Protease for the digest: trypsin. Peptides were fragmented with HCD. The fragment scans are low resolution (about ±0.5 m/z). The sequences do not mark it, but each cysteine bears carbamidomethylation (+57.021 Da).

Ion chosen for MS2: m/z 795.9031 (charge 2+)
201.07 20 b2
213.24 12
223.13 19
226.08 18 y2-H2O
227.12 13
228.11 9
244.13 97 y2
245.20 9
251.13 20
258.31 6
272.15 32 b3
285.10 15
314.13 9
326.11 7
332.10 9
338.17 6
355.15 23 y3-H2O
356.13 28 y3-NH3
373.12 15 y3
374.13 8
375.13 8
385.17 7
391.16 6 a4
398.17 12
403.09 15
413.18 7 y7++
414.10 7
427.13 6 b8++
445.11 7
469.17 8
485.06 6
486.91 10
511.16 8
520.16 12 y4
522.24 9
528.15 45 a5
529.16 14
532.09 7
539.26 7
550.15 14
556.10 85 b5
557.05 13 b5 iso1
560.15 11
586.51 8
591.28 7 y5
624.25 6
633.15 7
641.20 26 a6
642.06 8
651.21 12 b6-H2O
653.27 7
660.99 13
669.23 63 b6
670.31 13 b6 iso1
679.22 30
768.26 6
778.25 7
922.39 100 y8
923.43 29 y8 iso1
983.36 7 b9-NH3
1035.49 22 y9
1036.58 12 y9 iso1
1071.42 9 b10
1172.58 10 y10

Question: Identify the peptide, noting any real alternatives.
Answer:
  AEAFHIPSFAFEPK (confidence 0.99)

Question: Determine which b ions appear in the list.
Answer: b2, b3, b5, b6, b8 and b10.